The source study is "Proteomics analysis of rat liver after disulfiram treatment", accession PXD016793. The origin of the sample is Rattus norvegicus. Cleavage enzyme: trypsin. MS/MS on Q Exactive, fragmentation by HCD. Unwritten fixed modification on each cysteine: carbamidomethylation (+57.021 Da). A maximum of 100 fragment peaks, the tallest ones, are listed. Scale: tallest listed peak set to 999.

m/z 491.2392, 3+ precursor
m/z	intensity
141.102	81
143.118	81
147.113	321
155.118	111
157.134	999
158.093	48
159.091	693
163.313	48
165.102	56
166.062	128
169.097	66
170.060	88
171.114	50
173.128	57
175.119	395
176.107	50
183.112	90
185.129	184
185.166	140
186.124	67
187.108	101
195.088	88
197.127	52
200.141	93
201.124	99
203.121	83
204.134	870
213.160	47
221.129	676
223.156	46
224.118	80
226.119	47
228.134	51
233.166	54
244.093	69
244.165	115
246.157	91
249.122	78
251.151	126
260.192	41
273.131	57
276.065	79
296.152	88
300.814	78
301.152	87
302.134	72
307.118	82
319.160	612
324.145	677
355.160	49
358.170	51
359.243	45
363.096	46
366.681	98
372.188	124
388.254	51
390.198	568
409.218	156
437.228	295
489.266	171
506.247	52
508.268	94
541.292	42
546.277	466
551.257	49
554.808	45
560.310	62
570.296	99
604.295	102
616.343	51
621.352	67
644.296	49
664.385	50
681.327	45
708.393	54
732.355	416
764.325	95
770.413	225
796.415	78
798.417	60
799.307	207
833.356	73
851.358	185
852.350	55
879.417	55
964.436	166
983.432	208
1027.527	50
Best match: ALWHLSCDVADGK (confidence 99%)
PTMs: only the fixed ones; Formula: C64H98N18O20S; Mass error: +2.2 ppm; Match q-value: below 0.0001; Protein match: Glycogen debranching enzyme (Agl, A6HVA9); Protein positions: 253-265; Species: Rattus norvegicus; Precursor neutral mass: 1470.696 Da
Assignments:
y1 +K	147.113
y2 +G	204.134
y3 +D	319.160
y4 +A	390.198
y5 +V	489.266
y6 +D	604.295
y7 +C	764.325
y8 +S	851.358
y9 +L	964.436
y10^2 +H	551.257
y11^2 +W	644.296
b2 +AL	185.129
b4 +WH	508.268
b5 +L	621.352
b6 +S	708.393
b8 +CD	983.432
y2-H2O	186.124
y2-NH3	187.108
y3-H2O	301.152
y3-NH3	302.134
y4-H2O	372.188
y8-H2O	833.356
a2	157.134
internal-VA-CO	143.118
internal-VA	171.114
internal-LS-CO	173.128
internal-LS-H2O	183.112
internal-LS	201.124
internal-HL-CO	223.156
internal-ADG	244.093
internal-HL	251.151
internal-CD	276.065
internal-WH-CO	296.152
internal-WH	324.145
internal-SCD	363.096
internal-LWH	437.228
immonium W	159.091